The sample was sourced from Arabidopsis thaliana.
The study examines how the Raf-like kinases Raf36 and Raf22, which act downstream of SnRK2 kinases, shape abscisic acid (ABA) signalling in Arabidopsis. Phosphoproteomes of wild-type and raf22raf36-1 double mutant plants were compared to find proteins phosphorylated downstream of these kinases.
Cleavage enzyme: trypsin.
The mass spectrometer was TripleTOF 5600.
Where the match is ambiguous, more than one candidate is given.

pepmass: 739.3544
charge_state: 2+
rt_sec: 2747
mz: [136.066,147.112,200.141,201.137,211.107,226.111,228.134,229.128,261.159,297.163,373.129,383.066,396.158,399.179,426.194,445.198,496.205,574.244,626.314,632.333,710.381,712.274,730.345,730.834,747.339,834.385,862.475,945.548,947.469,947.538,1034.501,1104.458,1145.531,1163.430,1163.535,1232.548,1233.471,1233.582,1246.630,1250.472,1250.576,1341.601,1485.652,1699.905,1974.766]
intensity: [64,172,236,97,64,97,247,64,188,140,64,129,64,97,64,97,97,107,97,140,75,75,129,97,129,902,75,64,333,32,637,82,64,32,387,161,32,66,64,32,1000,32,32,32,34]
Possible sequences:
  NLSESLSDEELNK, near certain, 99%
PTMs: none
Elemental formula: C60H100N16O27
Precursor error: -0.1 ppm
Share of listed intensity explained: 74%
Bonds covered: 10 of 12
Measured neutral mass: 1476.694 Da
Residues whose order the peaks leave open: N1-L2
Fragment annotation:
147.11 → y(1)+
200.14 → a(2)+
211.11 → b(2)-NH3+
228.13 → b(2)+
261.16 → y(2)+
426.19 → b(4)-H2O+
626.31 → b(6)-H2O+
632.33 → y(5)+
730.35 → parent-H2O++
730.83 → parent-NH3++
747.34 → y(6)+
834.39 → y(7)+
947.47 → y(8)+
1034.50 → y(9)+
1104.46 → b(10)+
1145.53 → y(10)-H2O+
1163.54 → y(10)+
1232.55 → y(11)-H2O+
1250.58 → y(11)+